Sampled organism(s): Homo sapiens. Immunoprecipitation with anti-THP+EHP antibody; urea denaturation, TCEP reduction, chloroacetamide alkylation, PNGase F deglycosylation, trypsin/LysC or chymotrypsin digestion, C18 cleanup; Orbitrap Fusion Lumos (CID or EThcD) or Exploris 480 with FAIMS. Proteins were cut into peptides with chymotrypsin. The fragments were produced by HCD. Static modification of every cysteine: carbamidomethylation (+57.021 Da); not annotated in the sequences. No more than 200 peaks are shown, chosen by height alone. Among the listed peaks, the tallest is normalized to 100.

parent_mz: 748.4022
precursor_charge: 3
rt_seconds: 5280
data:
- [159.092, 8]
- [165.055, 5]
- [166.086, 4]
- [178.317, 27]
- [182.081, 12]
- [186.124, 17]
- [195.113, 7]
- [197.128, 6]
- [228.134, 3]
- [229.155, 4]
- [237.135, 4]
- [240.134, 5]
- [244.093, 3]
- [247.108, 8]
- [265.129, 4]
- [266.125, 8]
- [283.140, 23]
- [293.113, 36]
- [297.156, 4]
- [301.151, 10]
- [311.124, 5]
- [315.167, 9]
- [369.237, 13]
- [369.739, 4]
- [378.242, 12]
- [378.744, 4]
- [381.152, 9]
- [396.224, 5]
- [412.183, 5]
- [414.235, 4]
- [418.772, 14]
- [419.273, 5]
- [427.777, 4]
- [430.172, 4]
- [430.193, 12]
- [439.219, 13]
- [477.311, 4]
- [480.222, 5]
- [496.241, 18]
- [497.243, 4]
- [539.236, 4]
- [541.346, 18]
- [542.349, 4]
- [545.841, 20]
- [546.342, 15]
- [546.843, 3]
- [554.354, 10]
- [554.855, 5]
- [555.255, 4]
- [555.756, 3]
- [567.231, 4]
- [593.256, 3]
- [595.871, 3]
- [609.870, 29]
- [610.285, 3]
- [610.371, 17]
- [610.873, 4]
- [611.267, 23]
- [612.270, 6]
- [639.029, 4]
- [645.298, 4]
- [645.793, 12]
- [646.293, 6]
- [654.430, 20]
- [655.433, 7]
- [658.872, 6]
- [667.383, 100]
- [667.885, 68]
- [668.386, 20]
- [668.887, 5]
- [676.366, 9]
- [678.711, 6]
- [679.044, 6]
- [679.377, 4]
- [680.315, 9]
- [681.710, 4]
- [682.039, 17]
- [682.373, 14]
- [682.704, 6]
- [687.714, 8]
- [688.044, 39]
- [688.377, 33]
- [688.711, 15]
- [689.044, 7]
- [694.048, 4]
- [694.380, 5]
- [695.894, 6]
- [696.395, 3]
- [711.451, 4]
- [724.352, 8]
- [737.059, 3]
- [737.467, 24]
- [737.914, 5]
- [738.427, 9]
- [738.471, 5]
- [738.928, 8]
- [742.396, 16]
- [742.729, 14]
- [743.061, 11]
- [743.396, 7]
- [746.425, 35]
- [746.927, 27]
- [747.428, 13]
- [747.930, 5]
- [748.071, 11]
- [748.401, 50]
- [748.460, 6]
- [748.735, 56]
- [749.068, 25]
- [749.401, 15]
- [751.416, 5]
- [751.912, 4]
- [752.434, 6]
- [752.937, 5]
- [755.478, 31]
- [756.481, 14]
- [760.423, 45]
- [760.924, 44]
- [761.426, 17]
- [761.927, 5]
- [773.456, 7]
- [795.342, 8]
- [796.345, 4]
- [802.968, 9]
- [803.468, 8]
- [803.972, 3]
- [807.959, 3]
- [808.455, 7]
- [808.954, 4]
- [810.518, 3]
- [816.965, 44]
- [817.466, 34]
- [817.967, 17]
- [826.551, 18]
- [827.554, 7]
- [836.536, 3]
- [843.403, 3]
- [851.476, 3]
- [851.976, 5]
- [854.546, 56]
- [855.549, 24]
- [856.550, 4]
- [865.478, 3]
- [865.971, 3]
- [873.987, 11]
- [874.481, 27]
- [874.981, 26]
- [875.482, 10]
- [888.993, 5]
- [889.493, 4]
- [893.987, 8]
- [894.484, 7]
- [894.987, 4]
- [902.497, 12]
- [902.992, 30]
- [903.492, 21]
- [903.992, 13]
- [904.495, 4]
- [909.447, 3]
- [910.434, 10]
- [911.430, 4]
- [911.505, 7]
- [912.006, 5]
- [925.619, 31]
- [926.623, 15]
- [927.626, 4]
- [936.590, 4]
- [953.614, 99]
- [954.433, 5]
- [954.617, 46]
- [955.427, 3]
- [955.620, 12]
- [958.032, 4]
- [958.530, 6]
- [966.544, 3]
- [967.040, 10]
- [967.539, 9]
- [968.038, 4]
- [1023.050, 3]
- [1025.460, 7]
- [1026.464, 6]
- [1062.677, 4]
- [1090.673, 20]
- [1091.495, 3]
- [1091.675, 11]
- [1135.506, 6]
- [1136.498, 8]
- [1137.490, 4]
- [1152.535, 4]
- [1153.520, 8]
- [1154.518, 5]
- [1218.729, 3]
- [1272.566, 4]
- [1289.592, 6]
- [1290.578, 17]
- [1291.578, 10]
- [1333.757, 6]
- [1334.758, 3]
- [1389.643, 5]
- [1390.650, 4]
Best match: RVVSVLTVVHQDWLN[Deamidated]GKEY - 99%
Chemical formula: C102H159N27O30; Calculated monoisotopic mass: 2242.1746 Da; Error: +4.5 ppm; Intensity explained: 75%; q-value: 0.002; From protein: Immunoglobulin heavy constant gamma 2 (IGHG2, P01859); Taxon: Homo sapiens; Observed mass: 2242.185 Da; Residues the ladder does not order: R1-V5
Fragment annotation: 159.092 -> immonium W, 182.081 -> y1+, 186.124 -> int. GK, 237.135 -> int. VH, 244.093 -> int. QD, 266.125 -> int. HQ, 293.113 -> y2-H2O+, 297.156 -> int. GKE-H2O, 301.151 -> int. N[Deamidated]GK, 311.124 -> y2+, 315.167 -> int. GKE, 369.237 -> b7-H2O++, 369.739 -> b7-H2O++ isotope, 378.242 -> b7++, 378.744 -> b7++ isotope, 381.152 -> int. HQD, 414.235 -> int. LN[Deamidated]GK, 418.772 -> b8-H2O++, 419.273 -> b8-H2O++ isotope, 427.777 -> b8++, 430.172 -> int. QDW, 430.193 -> int. N[Deamidated]GKE, 439.219 -> y3+, 477.311 -> b9++, 480.222 -> int. VHQD, 496.241 -> y4+, 497.243 -> y4+ isotope, 541.346 -> b5+, 542.349 -> b5+ isotope, 545.841 -> b10++, 546.342 -> b10++ isotope, 546.843 -> b10++ 2nd isotope, 567.231 -> int. HQDW, 593.256 -> y5-H2O+, 609.870 -> b11++, 610.371 -> b11++ isotope, 610.873 -> b11++ 2nd isotope, 611.267 -> y5+, 612.270 -> y5+ isotope, 645.793 -> y10++, 646.293 -> y10++ isotope, 654.430 -> b6+, 655.433 -> b6+ isotope, 658.872 -> b12-NH3++, 667.383 -> b12++, 667.885 -> b12++ isotope, 668.386 -> b12++ 2nd isotope, 668.887 -> b12++ 3rd isotope, 724.352 -> y6+, 737.467 -> b7-H2O+, 738.471 -> b7-H2O+ isotope, 742.396 -> precursor-H2O+++, 742.729 -> precursor-H2O+++ isotope, 743.061 -> precursor-H2O+++ 2nd isotope, 743.396 -> precursor-H2O+++ 3rd isotope, 748.401 -> precursor+++, 748.735 -> precursor+++ isotope, 749.068 -> precursor+++ 2nd isotope, 749.401 -> precursor+++ 3rd isotope, 751.416 -> b13-H2O++, 751.912 -> b13-H2O++ isotope, 755.478 -> b7+, 756.481 -> b7+ isotope, 760.423 -> b13++, 760.924 -> b13++ isotope, 761.426 -> b13++ 2nd isotope, 761.927 -> b13++ 3rd isotope, 807.959 -> b14-H2O++, 808.455 -> b14-NH3++, 808.954 -> b14-NH3++ isotope, 816.965 -> b14++, 817.466 -> b14++ isotope, 817.967 -> b14++ 2nd isotope, 826.551 -> a8+, 827.554 -> a8+ isotope, 836.536 -> b8-H2O+, 854.546 -> b8+, 855.549 -> b8+ isotope, 856.550 -> b8+ 2nd isotope, 865.478 -> b15-H2O++, 874.481 -> b15++, 874.981 -> b15++ isotope, 875.482 -> b15++ 2nd isotope, 893.987 -> b16-H2O++, 894.484 -> b16-H2O++ isotope, 894.987 -> b16-H2O++ 2nd isotope, 902.992 -> b16++, 903.492 -> b16++ isotope, 903.992 -> b16++ 2nd isotope, 904.495 -> b16++ 3rd isotope, 910.434 -> y7+, 911.430 -> y7+ isotope, 925.619 -> a9+, 926.623 -> a9+ isotope, 927.626 -> a9+ 2nd isotope, 936.590 -> b9-NH3+, 953.614 -> b9+, 954.617 -> b9+ isotope, 955.620 -> b9+ 2nd isotope, 958.032 -> b17-H2O++, 958.530 -> b17-NH3++, 967.040 -> b17++, 967.539 -> b17++ isotope, 968.038 -> b17++ 2nd isotope, 1023.050 -> b18-NH3++, 1025.460 -> y8+, 1026.464 -> y8+ isotope, 1062.677 -> a10+, 1090.673 -> b10+, 1091.675 -> b10+ isotope, 1135.506 -> y9-H2O+, 1136.498 -> y9-NH3+, 1153.520 -> y9+, 1154.518 -> y9+ isotope, 1218.729 -> b11+, 1272.566 -> y10-H2O+, 1290.578 -> y10+, 1291.578 -> y10+ isotope, 1333.757 -> b12+, 1334.758 -> b12+ isotope, 1389.643 -> y11+, 1390.650 -> y11+ isotope